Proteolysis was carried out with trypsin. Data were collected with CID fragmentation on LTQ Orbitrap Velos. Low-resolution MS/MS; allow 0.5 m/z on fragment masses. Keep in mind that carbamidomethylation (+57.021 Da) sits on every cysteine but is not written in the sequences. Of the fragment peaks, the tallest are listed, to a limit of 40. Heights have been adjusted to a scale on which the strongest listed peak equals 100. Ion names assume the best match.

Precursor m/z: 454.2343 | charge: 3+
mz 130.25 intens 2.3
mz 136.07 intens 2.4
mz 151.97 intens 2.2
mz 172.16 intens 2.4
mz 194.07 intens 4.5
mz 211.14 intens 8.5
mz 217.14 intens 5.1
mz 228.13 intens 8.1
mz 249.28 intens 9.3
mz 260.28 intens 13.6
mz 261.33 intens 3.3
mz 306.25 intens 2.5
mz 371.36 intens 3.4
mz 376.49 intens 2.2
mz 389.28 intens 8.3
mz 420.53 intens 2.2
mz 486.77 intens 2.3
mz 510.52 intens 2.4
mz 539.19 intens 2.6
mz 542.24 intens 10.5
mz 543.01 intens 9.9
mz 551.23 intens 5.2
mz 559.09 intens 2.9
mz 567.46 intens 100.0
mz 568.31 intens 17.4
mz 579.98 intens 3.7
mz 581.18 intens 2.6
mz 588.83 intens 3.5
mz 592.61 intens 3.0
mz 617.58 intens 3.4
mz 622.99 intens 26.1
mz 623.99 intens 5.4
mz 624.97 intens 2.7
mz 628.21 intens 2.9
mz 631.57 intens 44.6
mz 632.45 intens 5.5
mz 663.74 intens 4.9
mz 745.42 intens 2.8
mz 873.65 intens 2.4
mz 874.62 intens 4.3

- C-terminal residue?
  K, lysine.

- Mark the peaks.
  260.28 → y2
389.28 → y3
510.52 → y8 2+
567.46 → y9 2+
631.57 → y10 2+
228.13 → b2
306.25 → b5 2+
486.77 → b8 2+
551.23 → b9 2+
371.36 → y3-H2O
211.14 → b2-NH3
542.24 → b9-H2O 2+

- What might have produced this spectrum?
  VQNIRDMDELK, 99%

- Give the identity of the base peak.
  m/z 567.46 represents y9 2+, namely the last 9 residues (NIRDMDELK), charge 2+.